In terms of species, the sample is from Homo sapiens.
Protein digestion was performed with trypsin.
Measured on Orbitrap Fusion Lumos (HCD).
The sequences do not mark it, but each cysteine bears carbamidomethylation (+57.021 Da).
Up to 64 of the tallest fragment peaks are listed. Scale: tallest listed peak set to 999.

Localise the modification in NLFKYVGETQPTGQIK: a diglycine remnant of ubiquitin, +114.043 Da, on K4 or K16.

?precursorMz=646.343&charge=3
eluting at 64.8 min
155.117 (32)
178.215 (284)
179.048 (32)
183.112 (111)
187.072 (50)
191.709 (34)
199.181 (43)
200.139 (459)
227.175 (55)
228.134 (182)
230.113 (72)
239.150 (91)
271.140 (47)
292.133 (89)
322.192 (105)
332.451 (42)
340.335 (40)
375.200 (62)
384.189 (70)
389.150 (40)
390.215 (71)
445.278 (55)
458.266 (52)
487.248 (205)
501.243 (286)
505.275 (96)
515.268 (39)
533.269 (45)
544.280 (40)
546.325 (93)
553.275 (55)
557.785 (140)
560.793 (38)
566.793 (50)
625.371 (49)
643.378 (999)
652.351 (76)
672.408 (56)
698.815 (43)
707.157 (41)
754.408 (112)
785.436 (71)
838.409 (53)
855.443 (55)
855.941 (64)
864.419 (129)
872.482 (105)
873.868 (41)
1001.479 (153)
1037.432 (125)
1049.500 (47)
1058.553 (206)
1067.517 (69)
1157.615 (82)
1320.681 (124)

Modification at K4 explains y(6) at 643.378, y(10) at 1058.553 and y(12) at 1320.681; modification at K16 does not. Answer: K4 (NLFK[GG]YVGETQPTGQIK).

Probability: 0.99
Assignments:
| m/z | ion |
|---|---|
| 187.072 | internal GE |
| 200.139 | a(2) |
| 228.134 | b(2) |
| 230.113 | internal TQ |
| 322.192 | y(6) 2+ |
| 375.200 | b(3) |
| 384.189 | internal QPTG |
| 390.215 | internal FK[GG] |
| 445.278 | y(4) |
| 505.275 | internal K[GG]YV |
| 533.269 | b(8) 2+ |
| 546.325 | y(5) |
| 553.275 | internal FK[GG]Y |
| 625.371 | y(6)-H2O |
| 643.378 | y(6) |
| 754.408 | y(7)-NH3 |
| 855.443 | y(14) 2+ |
| 855.941 | y(14) 2+ isotope |
| 872.482 | y(8) |
| 1058.553 | y(10) |
| 1157.615 | y(11) |
| 1320.681 | y(12) |